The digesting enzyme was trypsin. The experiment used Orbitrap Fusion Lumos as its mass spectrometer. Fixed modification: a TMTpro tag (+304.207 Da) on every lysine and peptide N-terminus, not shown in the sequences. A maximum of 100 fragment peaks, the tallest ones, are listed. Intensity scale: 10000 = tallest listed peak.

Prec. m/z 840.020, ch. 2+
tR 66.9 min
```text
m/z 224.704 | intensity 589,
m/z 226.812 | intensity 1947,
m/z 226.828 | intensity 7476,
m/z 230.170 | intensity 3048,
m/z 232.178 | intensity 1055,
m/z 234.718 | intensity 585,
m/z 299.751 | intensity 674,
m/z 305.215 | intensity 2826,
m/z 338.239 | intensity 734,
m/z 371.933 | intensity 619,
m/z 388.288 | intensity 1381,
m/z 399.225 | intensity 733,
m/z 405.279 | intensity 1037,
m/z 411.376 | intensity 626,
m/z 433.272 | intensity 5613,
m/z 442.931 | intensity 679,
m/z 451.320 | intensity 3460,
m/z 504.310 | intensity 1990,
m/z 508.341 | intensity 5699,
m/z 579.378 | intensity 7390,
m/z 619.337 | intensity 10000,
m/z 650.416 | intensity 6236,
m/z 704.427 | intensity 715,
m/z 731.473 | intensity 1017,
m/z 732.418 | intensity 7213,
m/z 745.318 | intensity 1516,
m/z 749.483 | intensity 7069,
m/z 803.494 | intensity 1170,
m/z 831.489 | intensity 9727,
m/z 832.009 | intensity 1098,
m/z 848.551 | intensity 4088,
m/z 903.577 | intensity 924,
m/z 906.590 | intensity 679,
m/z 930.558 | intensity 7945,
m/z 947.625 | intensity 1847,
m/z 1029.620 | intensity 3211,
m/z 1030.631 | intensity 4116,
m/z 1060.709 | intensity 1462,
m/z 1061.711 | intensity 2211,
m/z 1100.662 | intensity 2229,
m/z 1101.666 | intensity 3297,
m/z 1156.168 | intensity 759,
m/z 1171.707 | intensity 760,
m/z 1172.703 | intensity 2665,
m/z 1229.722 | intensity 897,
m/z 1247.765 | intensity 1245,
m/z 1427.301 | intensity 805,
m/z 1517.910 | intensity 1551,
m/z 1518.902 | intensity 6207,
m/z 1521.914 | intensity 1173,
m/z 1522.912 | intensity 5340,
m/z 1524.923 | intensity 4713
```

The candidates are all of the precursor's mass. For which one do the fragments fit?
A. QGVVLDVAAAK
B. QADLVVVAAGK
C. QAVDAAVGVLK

Best fit: B
Counting the matched b and y ions gives 2 for A, 17 for B and 3 for C.

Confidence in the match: 0.99
Peak identities: b3 619.337, b5 831.489, b6 930.558, y3 579.378, b4 732.418, y5 749.483, y4 650.416, y2 508.341, b1 433.272, b7 M+1 1030.631, y6 848.551, y1 451.320, b7 1029.620, intact tag 305.215, b8 1100.662, b2 504.310, y7 947.625, y8 1060.709, a5 803.494, a1 405.279, b9 1171.707, internal-ADLV 399.225, a4 704.427